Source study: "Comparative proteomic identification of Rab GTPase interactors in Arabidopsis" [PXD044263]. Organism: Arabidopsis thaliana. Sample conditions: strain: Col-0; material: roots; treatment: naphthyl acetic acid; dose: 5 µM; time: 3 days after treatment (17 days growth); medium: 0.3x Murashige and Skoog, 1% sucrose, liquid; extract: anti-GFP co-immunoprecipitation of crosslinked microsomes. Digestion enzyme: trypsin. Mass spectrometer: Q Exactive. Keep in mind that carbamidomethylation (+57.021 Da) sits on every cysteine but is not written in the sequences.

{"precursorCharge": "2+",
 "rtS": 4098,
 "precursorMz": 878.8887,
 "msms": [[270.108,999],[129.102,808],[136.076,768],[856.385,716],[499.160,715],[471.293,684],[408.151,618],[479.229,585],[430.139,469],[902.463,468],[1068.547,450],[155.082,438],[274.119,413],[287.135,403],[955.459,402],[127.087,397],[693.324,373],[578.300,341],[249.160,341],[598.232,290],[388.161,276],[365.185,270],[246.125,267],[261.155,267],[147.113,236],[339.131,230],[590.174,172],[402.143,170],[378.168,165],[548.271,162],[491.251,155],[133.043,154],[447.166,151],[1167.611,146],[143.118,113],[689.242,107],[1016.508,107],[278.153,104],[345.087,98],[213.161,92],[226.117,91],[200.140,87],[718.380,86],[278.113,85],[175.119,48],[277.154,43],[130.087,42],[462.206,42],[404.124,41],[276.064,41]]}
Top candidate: (+26.02)-GADCCVLVYDVNSMK - fairly high
Theoretical neutral mass: 1755.7630 Da; Precursor error: -0.1 ppm; Cleavages seen: 13 of 14; Species: Arabidopsis thaliana; Precursor neutral mass: 1755.763 Da; Residues whose order the peaks leave open: G1-A2
Annotated peaks:
a2	127.087
y1-H2O	129.102
y1-NH3	130.087
imm C(cam)	133.043
imm Y	136.076
y1	147.113
b2	155.082
VL internal	213.161
b3	270.108
DC internal	276.064
y2	278.153
y3	365.185
VYD internal	378.168
a4	402.143
b4	430.139
y4-NH3	462.206
y4	479.229
LVYD internal	491.251
y5	578.300
b5	590.174
b6	689.242
y6	693.324
y7	856.385
y8	955.459
y9	1068.547
y10	1167.611